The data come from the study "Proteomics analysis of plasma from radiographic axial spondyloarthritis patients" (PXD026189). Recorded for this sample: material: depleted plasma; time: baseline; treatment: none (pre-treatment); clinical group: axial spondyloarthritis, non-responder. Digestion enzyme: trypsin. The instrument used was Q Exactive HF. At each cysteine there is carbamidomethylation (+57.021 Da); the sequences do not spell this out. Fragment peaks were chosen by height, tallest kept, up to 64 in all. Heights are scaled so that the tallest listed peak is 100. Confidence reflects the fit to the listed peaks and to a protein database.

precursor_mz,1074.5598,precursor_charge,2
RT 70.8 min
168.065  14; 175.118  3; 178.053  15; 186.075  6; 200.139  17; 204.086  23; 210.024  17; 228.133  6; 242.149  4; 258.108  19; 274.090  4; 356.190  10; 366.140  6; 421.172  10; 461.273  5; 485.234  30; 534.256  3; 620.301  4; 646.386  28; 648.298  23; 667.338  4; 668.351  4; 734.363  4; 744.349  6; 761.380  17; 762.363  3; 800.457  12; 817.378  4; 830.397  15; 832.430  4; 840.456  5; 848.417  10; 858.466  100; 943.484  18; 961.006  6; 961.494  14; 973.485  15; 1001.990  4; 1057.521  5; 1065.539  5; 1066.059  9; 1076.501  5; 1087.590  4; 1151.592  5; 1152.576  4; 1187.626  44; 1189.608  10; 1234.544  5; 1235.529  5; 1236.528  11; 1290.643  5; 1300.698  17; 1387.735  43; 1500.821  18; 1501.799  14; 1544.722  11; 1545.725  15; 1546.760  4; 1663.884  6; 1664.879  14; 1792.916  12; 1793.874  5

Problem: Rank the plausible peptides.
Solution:
1) NIQEYLSILTDPDGKGKEK: 0.99

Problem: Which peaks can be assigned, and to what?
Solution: 858.47 -> y8, 1187.63 -> y11, 485.23 -> b4, 646.39 -> y6, 648.30 -> b5, 258.11 -> QE internal, 1500.82 -> y14, 943.48 -> b8-H2O, 1300.70 -> y12, 200.14 -> a2, 761.38 -> b6, 830.40 -> b7-H2O, 973.49 -> y9, 961.49 -> b8, 1792.92 -> y16, 421.17 -> QEY internal, 848.42 -> b7, 356.19 -> b3, 1066.06 -> prec-NH3++, 1663.88 -> y15, 744.35 -> b6-NH3, 961.01 -> y17++, 228.13 -> b2, 1065.54 -> prec-H2O++, 840.46 -> y8-H2O, 1290.64 -> b11, 1057.52 -> y10-NH3, 461.27 -> y4, 620.30 -> a5, 242.15 -> IQ internal, 534.26 -> IQEY internal

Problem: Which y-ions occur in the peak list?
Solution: y4, y6, y8, y9, y11, y12, y14, y15, y16 and y17.

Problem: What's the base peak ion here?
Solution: m/z 858.466 is identified as y8, representing the last 8 residues (PDGKGKEK), charge 1+.